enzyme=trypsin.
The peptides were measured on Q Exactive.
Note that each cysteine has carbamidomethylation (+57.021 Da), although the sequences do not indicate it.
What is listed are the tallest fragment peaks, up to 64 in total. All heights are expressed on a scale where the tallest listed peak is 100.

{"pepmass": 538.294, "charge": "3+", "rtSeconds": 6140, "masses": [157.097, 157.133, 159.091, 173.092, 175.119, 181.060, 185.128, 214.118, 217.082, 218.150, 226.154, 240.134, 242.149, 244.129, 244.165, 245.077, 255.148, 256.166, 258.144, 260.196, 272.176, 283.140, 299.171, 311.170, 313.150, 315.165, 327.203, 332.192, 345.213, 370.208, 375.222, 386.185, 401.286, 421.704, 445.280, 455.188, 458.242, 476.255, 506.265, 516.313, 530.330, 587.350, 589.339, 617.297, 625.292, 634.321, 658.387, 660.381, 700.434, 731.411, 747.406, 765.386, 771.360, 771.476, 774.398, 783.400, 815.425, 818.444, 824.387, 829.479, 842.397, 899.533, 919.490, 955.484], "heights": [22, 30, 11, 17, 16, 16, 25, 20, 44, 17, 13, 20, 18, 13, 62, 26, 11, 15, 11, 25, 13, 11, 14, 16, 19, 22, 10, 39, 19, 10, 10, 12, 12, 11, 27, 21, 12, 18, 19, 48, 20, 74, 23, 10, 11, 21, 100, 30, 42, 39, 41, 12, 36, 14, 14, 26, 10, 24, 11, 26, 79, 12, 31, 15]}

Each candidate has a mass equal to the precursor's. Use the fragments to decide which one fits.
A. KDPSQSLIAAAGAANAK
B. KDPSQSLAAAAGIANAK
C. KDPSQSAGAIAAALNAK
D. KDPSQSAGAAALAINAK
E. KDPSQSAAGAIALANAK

C - KDPSQSAGAIAAALNAK. Per candidate, the matched b and y ions number 3 for A, 4 for B, 14 for C, 12 for D and 10 for E.

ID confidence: 0.99
Annotated peaks: 218.150 (y2+); 332.192 (y3+); 445.280 (y4+); 516.313 (y5+); 587.350 (y6+); 658.387 (y7+); 771.476 (y8+); 899.533 (y10+); 244.129 (b2+); 771.360 (b8+); 386.185 (b8++); 842.397 (b9+); 421.704 (b9++); 955.484 (b10+); 315.165 (y3-NH3+); 625.292 (b6-H2O+); 313.150 (b6-H2O++); 824.387 (b9-H2O+); 214.118 (int. AAA); 242.149 (int. GAI); 256.166 (int. AIA); 299.171 (int. ALN); 327.203 (int. AIAA); 370.208 (int. AALN)